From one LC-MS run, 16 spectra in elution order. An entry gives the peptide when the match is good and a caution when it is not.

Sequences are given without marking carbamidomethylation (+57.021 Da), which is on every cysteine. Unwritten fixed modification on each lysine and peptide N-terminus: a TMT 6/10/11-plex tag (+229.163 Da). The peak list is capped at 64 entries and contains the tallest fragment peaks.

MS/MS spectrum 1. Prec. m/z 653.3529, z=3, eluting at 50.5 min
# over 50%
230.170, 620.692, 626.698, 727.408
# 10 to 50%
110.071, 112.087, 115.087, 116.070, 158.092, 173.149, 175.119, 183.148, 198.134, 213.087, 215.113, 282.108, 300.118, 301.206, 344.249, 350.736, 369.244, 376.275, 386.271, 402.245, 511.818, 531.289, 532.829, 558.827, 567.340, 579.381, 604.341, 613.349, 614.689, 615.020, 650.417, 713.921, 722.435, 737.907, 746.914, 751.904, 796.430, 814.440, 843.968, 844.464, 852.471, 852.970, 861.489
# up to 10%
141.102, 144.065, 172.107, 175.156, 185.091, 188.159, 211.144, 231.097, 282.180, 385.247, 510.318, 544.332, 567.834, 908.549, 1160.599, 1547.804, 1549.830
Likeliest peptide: RPLAPSGRS(+79.97)PVEGLGR
Certainty: 90%
Source protein: U5 small nuclear ribonucleoprotein TSSC4 (TSSC4, Q9Y5U2)
Residues whose order the peaks leave open: P2-G7, P10-V11, G13-G15
Assigned peaks: 175.119 = y(1); 402.245 = y(4); 531.289 = y(5); 727.408 = y(7); 386.271 = b(1); 908.549 = b(7); 532.829 = b(8)^2+; 158.092 = y(1)-NH3; 215.113 = y(2)-NH3; 796.430 = y(8)-H3PO4; 737.907 = y(15)-H3PO4^2+; 579.381 = b(3)-NH3; 650.417 = b(4)-NH3; 567.340 = b(9)-H3PO4^2+; 620.692 = prec-H3PO4^3+; 282.180 = PLA internal; 112.087 = R-NH3 immonium; 230.170 = tag ion

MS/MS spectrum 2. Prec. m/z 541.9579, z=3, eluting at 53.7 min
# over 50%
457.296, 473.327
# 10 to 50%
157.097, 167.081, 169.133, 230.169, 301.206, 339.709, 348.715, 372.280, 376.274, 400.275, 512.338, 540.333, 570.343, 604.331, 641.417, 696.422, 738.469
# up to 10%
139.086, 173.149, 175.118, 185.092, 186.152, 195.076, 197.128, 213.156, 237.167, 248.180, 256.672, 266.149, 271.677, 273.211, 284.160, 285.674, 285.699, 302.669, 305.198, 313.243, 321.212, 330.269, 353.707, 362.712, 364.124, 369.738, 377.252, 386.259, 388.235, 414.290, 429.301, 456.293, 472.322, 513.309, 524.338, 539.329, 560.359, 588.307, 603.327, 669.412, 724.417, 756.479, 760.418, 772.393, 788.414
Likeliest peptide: AVGM(+15.99)PSPVS(+79.97)PK
Certainty: 99%
Source protein: AF4/FMR2 family member 4 (AFF4, Q9UHB7)
Residues whose order the peaks leave open: P5-S6, P7-S9
Assigned peaks: 376.274 = y(1); 473.327 = y(2); 237.167 = y(2)^2+; 301.206 = b(1); 400.275 = b(2); 457.296 = b(3); 604.331 = b(4); 788.414 = b(6); 271.677 = y(3)-H3PO4^2+; 641.417 = y(4)-H3PO4; 321.212 = y(4)-H3PO4^2+; 738.469 = y(5)-H3PO4; 369.738 = y(5)-H3PO4^2+; 540.333 = b(4)-CH4SO; 724.417 = b(6)-CH4SO; 273.211 = a(1); 372.280 = a(2); 429.301 = a(3); 760.418 = a(6); 157.097 = VG internal; 167.081 = PS-H2O internal; 169.133 = PV-CO internal; 185.092 = PS internal; 197.128 = PV internal; 266.149 = SPV-H2O internal; 284.160 = SPV internal; 364.124 = PVS(+79.97) internal; 230.169 = tag ion

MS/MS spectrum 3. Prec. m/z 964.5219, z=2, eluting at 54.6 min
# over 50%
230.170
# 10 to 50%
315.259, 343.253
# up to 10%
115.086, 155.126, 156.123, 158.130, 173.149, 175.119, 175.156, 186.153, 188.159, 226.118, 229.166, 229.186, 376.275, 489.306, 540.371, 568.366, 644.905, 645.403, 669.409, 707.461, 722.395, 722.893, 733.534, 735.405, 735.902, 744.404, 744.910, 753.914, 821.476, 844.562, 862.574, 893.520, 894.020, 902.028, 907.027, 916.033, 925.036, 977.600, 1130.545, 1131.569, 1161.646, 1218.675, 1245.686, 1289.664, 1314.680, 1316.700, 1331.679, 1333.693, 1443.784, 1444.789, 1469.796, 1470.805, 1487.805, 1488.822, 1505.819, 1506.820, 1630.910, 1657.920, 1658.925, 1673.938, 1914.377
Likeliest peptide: LPQTS(+79.97)DDEKK
Certainty: 95%
Source protein: SRA stem-loop-interacting RNA-binding protein, mitochondrial (SLIRP, Q9GZT3)
Residues whose order the peaks leave open: P2-Q3, S5-D6
Assigned peaks: 376.275 = y(1); 733.534 = y(2); 862.574 = y(3); 977.600 = y(4); 343.253 = b(1); 568.366 = b(3); 669.409 = b(4); 844.562 = y(3)-H2O; 1161.646 = y(6)-H3PO4; 1487.805 = y(9)-H3PO4; 744.404 = y(9)-H3PO4^2+; 315.259 = a(1); 540.371 = a(3); 230.170 = tag ion

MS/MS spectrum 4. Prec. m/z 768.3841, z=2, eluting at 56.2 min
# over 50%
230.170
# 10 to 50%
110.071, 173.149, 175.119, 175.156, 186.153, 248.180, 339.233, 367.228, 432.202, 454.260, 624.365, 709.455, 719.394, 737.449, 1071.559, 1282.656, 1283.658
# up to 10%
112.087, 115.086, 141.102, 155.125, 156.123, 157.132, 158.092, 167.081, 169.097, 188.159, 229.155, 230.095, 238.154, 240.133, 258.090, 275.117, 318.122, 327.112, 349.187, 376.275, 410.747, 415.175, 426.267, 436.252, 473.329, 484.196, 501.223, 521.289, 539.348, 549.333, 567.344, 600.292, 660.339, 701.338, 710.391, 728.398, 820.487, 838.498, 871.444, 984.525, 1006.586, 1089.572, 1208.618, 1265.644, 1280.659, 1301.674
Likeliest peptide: HSLGLTVS(+79.97)PCR
Certainty: 99%
Source protein: Uncharacterized protein C14orf93 (C14orf93, Q9H972)
Residues whose order the peaks leave open: V7-S8, P9-C10
Assigned peaks: 175.119 = y(1); 432.202 = y(3); 367.228 = b(1); 454.260 = b(2); 567.344 = b(3); 624.365 = b(4); 737.449 = b(5); 838.498 = b(6); 158.092 = y(1)-NH3; 318.122 = y(2)-NH3; 415.175 = y(3)-NH3; 501.223 = y(4)-H3PO4; 600.292 = y(5)-H3PO4; 701.338 = y(6)-H3PO4; 871.444 = y(8)-H3PO4; 984.525 = y(9)-H3PO4; 1071.559 = y(10)-H3PO4; 436.252 = b(2)-H2O; 549.333 = b(3)-H2O; 820.487 = b(6)-H2O; 410.747 = b(6)-H2O^2+; 1006.586 = b(8)-H3PO4; 339.233 = a(1); 426.267 = a(2); 539.348 = a(3); 709.455 = a(5); 719.394 = prec-H3PO4^2+; 230.095 = PC-CO internal; 258.090 = PC internal; 110.071 = H immonium; 112.087 = R-NH3 immonium; 230.170 = tag ion

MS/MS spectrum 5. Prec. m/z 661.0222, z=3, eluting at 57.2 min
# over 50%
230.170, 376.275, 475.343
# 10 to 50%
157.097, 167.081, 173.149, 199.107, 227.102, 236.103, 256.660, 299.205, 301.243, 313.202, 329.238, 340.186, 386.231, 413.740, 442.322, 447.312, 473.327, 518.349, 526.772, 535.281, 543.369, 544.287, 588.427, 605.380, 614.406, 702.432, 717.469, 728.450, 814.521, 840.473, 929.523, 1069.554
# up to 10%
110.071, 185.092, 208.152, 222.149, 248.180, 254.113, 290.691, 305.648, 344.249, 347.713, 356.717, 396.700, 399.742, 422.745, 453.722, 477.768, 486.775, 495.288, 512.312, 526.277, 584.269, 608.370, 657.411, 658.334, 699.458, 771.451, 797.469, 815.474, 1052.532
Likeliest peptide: RGS(+79.97)LSNAGDPEIVK
Certainty: 99%
Source protein: Nardilysin (NRDC, O43847)
Residues whose order the peaks leave open: R1-G2, L4-D9
Assigned peaks: 376.275 = y(1); 475.343 = y(2); 588.427 = y(3); 717.469 = y(4); 814.521 = y(5); 222.149 = b(2)^2+; 305.648 = b(3)^2+; 584.269 = b(9)^2+; 699.458 = y(4)-H2O; 512.312 = b(3)-H3PO4; 256.660 = b(3)-H3PO4^2+; 313.202 = b(4)-H3PO4^2+; 356.717 = b(5)-H3PO4^2+; 396.700 = b(5)-H2O^2+; 413.740 = b(6)-H3PO4^2+; 453.722 = b(6)-H2O^2+; 477.768 = b(8)-H3PO4^2+; 1069.554 = b(9)-H3PO4; 535.281 = b(9)-H3PO4^2+; 199.107 = PE-CO internal; 227.102 = PE internal; 340.186 = PEI internal; 230.170 = tag ion

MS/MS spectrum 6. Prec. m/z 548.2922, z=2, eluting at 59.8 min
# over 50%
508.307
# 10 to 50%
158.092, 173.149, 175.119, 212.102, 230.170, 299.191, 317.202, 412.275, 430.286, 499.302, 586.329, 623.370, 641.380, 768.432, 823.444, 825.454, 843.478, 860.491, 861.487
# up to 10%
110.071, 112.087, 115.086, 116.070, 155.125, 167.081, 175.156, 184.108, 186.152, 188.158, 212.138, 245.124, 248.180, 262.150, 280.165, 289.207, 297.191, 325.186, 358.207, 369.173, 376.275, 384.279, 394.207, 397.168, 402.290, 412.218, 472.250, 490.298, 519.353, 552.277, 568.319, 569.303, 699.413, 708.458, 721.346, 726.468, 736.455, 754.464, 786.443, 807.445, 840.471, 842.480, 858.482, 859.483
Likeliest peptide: S(+79.97)LPNLSR
Certainty: 99%
Source protein: SLAIN motif-containing protein 2 (SLAIN2, Q9P270)
Residues whose order the peaks leave open: P3-N4
Assigned peaks: 175.119 = y(1); 262.150 = y(2); 586.329 = y(5); 699.413 = y(6); 397.168 = b(1); 721.346 = b(4); 158.092 = y(1)-NH3; 245.124 = y(2)-NH3; 358.207 = y(3)-NH3; 472.250 = y(4)-NH3; 568.319 = y(5)-H2O; 569.303 = y(5)-NH3; 412.275 = b(2)-H3PO4; 623.370 = b(4)-H3PO4; 736.455 = b(5)-H3PO4; 369.173 = a(1); 499.302 = prec-H3PO4^2+; 325.186 = LPN internal; 412.218 = PNLS internal; 112.087 = R-NH3 immonium; 230.170 = tag ion

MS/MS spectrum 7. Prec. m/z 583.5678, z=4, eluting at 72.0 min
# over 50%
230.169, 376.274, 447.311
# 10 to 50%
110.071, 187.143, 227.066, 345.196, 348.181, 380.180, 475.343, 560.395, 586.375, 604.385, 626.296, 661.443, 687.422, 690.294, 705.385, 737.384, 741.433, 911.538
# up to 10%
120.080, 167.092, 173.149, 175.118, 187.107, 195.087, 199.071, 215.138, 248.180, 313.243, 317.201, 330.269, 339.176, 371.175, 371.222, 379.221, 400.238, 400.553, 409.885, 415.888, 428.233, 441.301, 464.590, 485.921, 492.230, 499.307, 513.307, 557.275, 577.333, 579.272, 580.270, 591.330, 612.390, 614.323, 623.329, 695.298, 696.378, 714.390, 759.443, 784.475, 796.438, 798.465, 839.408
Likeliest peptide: DM(+15.99)ES(+79.97)PTKLDVTLAK
Certainty: 95%
Source protein: Microtubule-associated protein 4 (MAP4, P27816)
Residues whose order the peaks leave open: E3-V10
Assigned peaks: 376.274 = y(1); 447.311 = y(2); 560.395 = y(3); 661.443 = y(4); 345.196 = b(1); 492.230 = b(2); 428.233 = b(2)-CH4SO; 557.275 = b(3)-CH4SO; 690.294 = b(4)-H3PO4; 623.329 = b(7)-H3PO4^2+; 737.384 = b(9)-H3PO4^2+; 317.201 = a(1); 586.375 = KLD internal; 687.422 = TKLD internal; 784.475 = PTKLD internal; 230.169 = tag ion

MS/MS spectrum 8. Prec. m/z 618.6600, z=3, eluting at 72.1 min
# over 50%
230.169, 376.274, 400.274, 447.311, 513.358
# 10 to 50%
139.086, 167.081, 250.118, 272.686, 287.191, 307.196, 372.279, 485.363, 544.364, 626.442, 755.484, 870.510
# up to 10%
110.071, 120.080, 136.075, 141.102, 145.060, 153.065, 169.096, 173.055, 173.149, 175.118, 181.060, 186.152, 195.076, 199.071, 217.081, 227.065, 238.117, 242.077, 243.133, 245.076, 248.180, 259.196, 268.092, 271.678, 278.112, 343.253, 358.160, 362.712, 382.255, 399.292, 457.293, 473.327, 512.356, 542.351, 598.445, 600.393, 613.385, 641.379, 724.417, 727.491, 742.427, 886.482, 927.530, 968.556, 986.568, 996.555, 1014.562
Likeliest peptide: GILLEDGSES(+79.97)PAK
Certainty: 99%
Source protein: Retinoblastoma-like protein 2 (RBL2, Q08999)
Residues whose order the peaks leave open: E9-S10
Assigned peaks: 376.274 = y(1); 447.311 = y(2); 544.364 = y(3); 272.686 = y(3)^2+; 287.191 = b(1); 400.274 = b(2); 513.358 = b(3); 626.442 = b(4); 755.484 = b(5); 870.510 = b(6); 927.530 = b(7); 1014.562 = b(8); 613.385 = y(4)-H3PO4; 307.196 = y(4)-H3PO4^2+; 742.427 = y(5)-H3PO4; 886.482 = y(7)-H3PO4; 996.555 = b(8)-H2O; 259.196 = a(1); 372.279 = a(2); 485.363 = a(3); 598.445 = a(4); 727.491 = a(5); 986.568 = a(8); 141.102 = PA-CO internal; 145.060 = GS internal; 169.096 = PA internal; 173.055 = DG internal; 199.071 = SE-H2O internal; 217.081 = SE internal; 227.065 = ED-H2O internal; 243.133 = LE internal; 245.076 = ED internal; 358.160 = LED internal; 230.169 = tag ion

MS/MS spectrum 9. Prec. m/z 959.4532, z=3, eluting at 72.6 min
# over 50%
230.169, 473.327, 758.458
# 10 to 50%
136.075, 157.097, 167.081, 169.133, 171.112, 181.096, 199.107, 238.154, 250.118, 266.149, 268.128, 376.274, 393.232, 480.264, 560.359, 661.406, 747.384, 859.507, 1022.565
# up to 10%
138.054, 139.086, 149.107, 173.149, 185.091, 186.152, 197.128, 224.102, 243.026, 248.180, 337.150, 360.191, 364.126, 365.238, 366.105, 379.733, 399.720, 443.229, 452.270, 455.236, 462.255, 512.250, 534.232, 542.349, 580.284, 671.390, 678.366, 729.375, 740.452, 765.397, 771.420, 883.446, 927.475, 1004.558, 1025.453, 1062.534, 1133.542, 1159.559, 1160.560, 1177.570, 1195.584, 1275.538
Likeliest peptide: YSPTS(+79.97)PTYSPTS(+79.97)PVYTPTSPK
Certainty: 45%
Also possible: YSPTS(+79.97)PTYS(+79.97)PTSPVYTPTSPK 15%; YSPTSPT(+79.97)YSPTS(+79.97)PVYTPTSPK 10%; YSPTS(+79.97)PTYSPT(+79.97)SPVYTPTSPK 5%
Assigned peaks, assuming the first: 376.274 = y(1); 473.327 = y(2); 560.359 = y(3); 661.406 = y(4); 758.458 = y(5); 379.733 = y(5)^2+; 859.507 = y(6); 1022.565 = y(7); 393.232 = b(1); 480.264 = b(2); 678.366 = b(4); 542.349 = y(3)-H2O; 740.452 = y(5)-H2O; 1004.558 = y(7)-H2O; 462.255 = b(2)-H2O; 747.384 = b(5)-H3PO4; 1025.453 = b(7)-H2O; 1195.584 = b(9)-H3PO4; 1275.538 = b(9)-H2O; 365.238 = a(1); 452.270 = a(2); 157.097 = SP-CO internal; 167.081 = SP-H2O internal; 169.133 = PV-CO internal; 171.112 = PT-CO internal; 181.096 = PT-H2O internal; 185.091 = SP internal; 197.128 = PV internal; 199.107 = PT internal; 360.191 = PVY internal; 364.126 = S(+79.97)PV internal; 366.105 = PTS(+79.97) internal; 136.075 = Y immonium; 230.169 = tag ion

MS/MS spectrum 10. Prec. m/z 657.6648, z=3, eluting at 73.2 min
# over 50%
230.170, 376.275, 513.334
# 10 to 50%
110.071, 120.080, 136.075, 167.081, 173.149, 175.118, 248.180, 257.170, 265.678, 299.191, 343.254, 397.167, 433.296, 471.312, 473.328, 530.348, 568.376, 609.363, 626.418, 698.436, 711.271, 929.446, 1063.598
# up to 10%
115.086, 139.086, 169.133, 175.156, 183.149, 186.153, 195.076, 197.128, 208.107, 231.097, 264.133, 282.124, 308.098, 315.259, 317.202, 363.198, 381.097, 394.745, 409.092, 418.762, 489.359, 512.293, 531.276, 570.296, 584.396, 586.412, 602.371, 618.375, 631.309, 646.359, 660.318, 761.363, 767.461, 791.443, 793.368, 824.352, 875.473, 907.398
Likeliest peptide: S(+79.97)PCGLTEQYLHK
Certainty: 98%
Source protein: Microtubule-associated protein 1A (MAP1A, P78559)
Residues whose order the peaks leave open: P2-G4, T6-Y9
Assigned peaks: 376.275 = y(1); 513.334 = y(2); 257.170 = y(2)^2+; 626.418 = y(3); 397.167 = b(1); 711.271 = b(4); 824.352 = b(5); 907.398 = b(6)-H2O; 110.071 = H immonium; 136.075 = Y immonium; 230.170 = tag ion

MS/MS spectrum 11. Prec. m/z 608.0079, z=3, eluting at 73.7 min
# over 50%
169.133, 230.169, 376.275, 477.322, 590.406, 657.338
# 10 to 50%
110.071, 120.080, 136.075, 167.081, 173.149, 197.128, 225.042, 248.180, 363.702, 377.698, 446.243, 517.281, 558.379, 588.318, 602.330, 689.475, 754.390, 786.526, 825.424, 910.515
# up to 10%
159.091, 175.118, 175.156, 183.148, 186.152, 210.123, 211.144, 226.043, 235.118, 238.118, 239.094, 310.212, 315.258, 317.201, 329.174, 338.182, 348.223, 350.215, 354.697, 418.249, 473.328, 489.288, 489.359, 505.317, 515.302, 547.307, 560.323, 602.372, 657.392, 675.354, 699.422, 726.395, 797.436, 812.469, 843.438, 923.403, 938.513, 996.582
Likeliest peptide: SEAAS(+79.97)PALPVITK
Certainty: 99%
Source protein: Forkhead box protein C2 (FOXC2, Q99958)
Residues whose order the peaks leave open: S5-A7
Assigned peaks: 376.275 = y(1); 477.322 = y(2); 590.406 = y(3); 689.475 = y(4); 786.526 = y(5); 317.201 = b(1); 446.243 = b(2); 517.281 = b(3); 588.318 = b(4); 923.403 = b(7); 657.338 = b(5)-H3PO4; 754.390 = b(6)-H3PO4; 825.424 = b(7)-H3PO4; 938.513 = b(8)-H3PO4; 418.249 = a(2); 489.288 = a(3); 560.323 = a(4); 602.330 = prec-NH3^3+; 169.133 = PV-CO internal; 183.148 = LP-CO internal; 197.128 = PV internal; 211.144 = LP internal; 310.212 = LPV internal; 230.169 = tag ion

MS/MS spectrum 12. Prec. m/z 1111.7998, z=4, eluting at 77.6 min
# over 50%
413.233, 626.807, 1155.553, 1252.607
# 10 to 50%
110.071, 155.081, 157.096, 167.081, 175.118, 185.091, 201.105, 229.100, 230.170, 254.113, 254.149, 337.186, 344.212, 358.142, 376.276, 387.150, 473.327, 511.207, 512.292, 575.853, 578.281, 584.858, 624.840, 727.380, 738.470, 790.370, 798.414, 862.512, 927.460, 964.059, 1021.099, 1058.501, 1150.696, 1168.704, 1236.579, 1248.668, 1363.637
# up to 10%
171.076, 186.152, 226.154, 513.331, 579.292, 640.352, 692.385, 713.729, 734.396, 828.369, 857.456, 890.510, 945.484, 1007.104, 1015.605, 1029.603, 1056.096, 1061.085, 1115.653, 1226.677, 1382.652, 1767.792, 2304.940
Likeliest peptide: NS(+79.97)PVTKTPPRDLPTIPGVTS(+79.97)PSSDEPPMEASQSHLR
Certainty: 35%
Also possible: NS(+79.97)PVTKT(+79.97)PPRDLPTIPGVTSPSSDEPPMEASQSHLR 30%; NS(+79.97)PVT(+79.97)KTPPRDLPTIPGVTSPSSDEPPMEASQSHLR 15%; NS(+79.97)PVTKTPPRDLPTIPGVT(+79.97)SPSSDEPPMEASQSHLR 5%
Source protein: Eukaryotic translation initiation factor 4E-binding protein 1 (EIF4EBP1, Q13541)
Assigned peaks, assuming the first: 175.118 = y(1); 512.292 = y(4); 640.352 = y(5); 727.380 = y(6); 798.414 = y(7); 927.460 = y(8); 1058.501 = y(9); 1155.553 = y(10); 578.281 = y(10)^2+; 1252.607 = y(11); 626.807 = y(11)^2+; 1767.792 = y(16); 344.212 = b(1); 511.207 = b(2); 1363.637 = y(12)-H2O; 413.233 = b(2)-H3PO4; 790.370 = b(5)-H2O; 1168.704 = b(7)-H3PO4; 1248.668 = b(7)-H2O; 584.858 = b(7)-H3PO4^2+; 624.840 = b(7)-H2O^2+; 857.456 = b(11)-H2O^2+; 1029.603 = b(15)-H3PO4^2+; 155.081 = PG internal; 157.096 = GV internal; 167.081 = PS-H2O internal; 185.091 = PS internal; 201.105 = PM-CO internal; 229.100 = PM internal; 254.149 = PGV internal; 358.142 = PME internal; 387.150 = PSSD internal; 110.071 = H immonium; 230.170 = tag ion

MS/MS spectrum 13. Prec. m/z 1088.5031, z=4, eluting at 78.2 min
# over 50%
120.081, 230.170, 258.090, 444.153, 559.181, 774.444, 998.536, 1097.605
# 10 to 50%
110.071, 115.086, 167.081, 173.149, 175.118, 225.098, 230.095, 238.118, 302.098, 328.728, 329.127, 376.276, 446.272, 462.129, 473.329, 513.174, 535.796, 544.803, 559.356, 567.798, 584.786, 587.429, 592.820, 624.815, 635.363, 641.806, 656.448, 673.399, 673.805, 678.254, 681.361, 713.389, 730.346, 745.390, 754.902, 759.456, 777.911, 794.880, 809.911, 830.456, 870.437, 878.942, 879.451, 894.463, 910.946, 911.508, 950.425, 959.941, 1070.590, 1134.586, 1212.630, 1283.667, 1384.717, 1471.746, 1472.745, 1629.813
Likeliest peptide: KS(+79.97)M(+15.99)SEDGGLQESNPCADDFVSASTADVSHTNLGTIR
Certainty: 95%
Also possible: KSM(+15.99)S(+79.97)EDGGLQESNPCADDFVSASTADVSHTNLGTIR 5%
Source protein: Late secretory pathway protein AVL9 homolog (AVL9, Q8NBF6)
Residues whose order the peaks leave open: S2-G8, Q10-V20, S21-A22, G33-I35
Assigned peaks, assuming the first: 175.118 = y(1); 446.272 = y(4); 559.356 = y(5); 673.399 = y(6); 774.444 = y(7); 911.508 = y(8); 998.536 = y(9); 1097.605 = y(10); 1212.630 = y(11); 1283.667 = y(12); 1384.717 = y(13); 1471.746 = y(14); 1629.813 = y(16); 587.429 = b(1); 673.805 = b(8)^2+; 730.346 = b(9)^2+; 656.448 = b(2)-H3PO4; 328.728 = b(2)-H3PO4^2+; 1134.586 = b(6)-H3PO4; 567.798 = b(6)-H3PO4^2+; 624.815 = b(8)-H3PO4^2+; 681.361 = b(9)-H3PO4^2+; 745.390 = b(10)-H3PO4^2+; 809.911 = b(11)-H3PO4^2+; 950.425 = b(13)-H2O^2+; 225.098 = SH internal; 230.095 = PC-CO internal; 258.090 = PC internal; 302.098 = EDG internal; 329.127 = PCA internal; 444.153 = PCAD internal; 462.129 = CADD internal; 559.181 = PCADD internal; 110.071 = H immonium; 120.081 = F immonium; 230.170 = tag ion; 1472.745 = y(14) isotope

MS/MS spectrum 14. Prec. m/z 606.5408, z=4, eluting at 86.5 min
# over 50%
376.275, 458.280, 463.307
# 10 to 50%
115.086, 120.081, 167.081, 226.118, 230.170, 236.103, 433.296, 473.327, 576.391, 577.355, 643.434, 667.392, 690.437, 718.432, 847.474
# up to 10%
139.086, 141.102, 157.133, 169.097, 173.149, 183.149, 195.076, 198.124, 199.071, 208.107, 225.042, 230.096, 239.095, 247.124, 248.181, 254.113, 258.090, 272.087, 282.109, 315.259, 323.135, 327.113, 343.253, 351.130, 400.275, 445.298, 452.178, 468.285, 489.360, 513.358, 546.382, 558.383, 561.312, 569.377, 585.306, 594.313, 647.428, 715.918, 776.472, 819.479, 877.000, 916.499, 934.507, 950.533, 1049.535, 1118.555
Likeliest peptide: LDFIESDS(+79.97)PCSSEALSK
Certainty: 98%
Source protein: Eukaryotic translation initiation factor 4 gamma 3 (EIF4G3, O43432)
Residues whose order the peaks leave open: F3-I4, S8-C10
Assigned peaks: 376.275 = y(1); 463.307 = y(2); 576.391 = y(3); 647.428 = y(4); 776.472 = y(5); 950.533 = y(7); 343.253 = b(1); 458.280 = b(2); 718.432 = b(4); 847.474 = b(5); 934.507 = b(6); 1049.535 = b(7); 445.298 = y(2)-H2O; 558.383 = y(3)-H2O; 916.499 = b(6)-H2O; 1118.555 = b(8)-H3PO4; 315.259 = a(1); 577.355 = a(3); 690.437 = a(4); 819.479 = a(5); 230.096 = PC-CO internal; 258.090 = PC internal; 120.081 = F immonium; 230.170 = tag ion

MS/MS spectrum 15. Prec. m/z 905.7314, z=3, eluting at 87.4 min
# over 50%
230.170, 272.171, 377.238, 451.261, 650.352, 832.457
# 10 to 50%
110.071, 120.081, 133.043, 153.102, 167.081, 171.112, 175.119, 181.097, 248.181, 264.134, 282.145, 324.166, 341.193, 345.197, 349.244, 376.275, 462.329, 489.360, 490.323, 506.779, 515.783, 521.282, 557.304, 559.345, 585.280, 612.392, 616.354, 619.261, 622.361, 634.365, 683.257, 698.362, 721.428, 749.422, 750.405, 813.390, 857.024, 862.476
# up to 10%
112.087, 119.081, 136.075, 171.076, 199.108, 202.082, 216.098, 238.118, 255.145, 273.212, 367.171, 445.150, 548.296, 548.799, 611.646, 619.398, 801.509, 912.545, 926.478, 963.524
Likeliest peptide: FICVT(+79.97)PTTCSNTIDLPM(+15.99)S(+79.97)PR
Certainty: 90%
Source protein: Signal transducer and activator of transcription 3 (STAT3, P40763)
Residues whose order the peaks leave open: T5-L15, P16-S18
Assigned peaks: 175.119 = y(1); 272.171 = y(2); 683.257 = y(5); 377.238 = b(1); 490.323 = b(2); 650.352 = b(3); 749.422 = b(4); 255.145 = y(2)-NH3; 341.193 = y(3)-H3PO4; 585.280 = y(5)-H3PO4; 619.261 = y(5)-CH4SO; 698.362 = y(6)-H3PO4; 813.390 = y(7)-H3PO4; 926.478 = y(8)-H3PO4; 832.457 = b(5)-H3PO4; 349.244 = a(1); 462.329 = a(2); 622.361 = a(3); 721.428 = a(4); 171.112 = PT-CO internal; 181.097 = PT-H2O internal; 199.108 = PT internal; 202.082 = SN internal; 216.098 = NT internal; 112.087 = R-NH3 immonium; 120.081 = F immonium; 133.043 = C(cam) immonium; 230.170 = tag ion

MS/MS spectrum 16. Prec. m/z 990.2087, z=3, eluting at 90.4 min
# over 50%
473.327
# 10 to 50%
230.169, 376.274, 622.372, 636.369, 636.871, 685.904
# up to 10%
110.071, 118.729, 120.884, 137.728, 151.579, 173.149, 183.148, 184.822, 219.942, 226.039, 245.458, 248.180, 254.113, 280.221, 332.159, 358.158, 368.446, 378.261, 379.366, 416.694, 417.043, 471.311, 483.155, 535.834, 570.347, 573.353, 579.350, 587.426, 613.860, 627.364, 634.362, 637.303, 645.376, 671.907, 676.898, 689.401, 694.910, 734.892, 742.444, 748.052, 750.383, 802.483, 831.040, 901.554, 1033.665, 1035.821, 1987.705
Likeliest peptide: KVS(+79.97)VSESNVLLDEEVLTDPK
Certainty: 90%
Also possible: KVSVS(+79.97)ESNVLLDEEVLTDPK 10%
Source protein: Neurofibromin (NF1, P21359)
Residues whose order the peaks leave open: V2-V9, L10-E14, T17-D18
Assigned peaks, assuming the first: 376.274 = y(1); 473.327 = y(2); 689.401 = y(4); 802.483 = y(5); 901.554 = y(6); 587.426 = b(1); 734.892 = b(9)^2+; 570.347 = y(3)-H2O; 378.261 = b(3)-H3PO4^2+; 471.311 = b(5)-H3PO4^2+; 535.834 = b(6)-H3PO4^2+; 579.350 = b(7)-H3PO4^2+; 636.369 = b(8)-H3PO4^2+; 685.904 = b(9)-H3PO4^2+; 742.444 = b(10)-H3PO4^2+; 358.158 = LDE internal; 230.169 = tag ion; 636.871 = b(8)-H3PO4^2+ isotope

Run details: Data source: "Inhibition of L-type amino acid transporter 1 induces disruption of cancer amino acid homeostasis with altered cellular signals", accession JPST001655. The sample material stems from Homo sapiens. Recorded for this sample: material: biliary tract cancer cells; strain: KKU-100; time: 15 min; extract: Fe(III)-IMAC phosphopeptide enrichment. The digesting enzyme was trypsin. Instrument used: Q Exactive.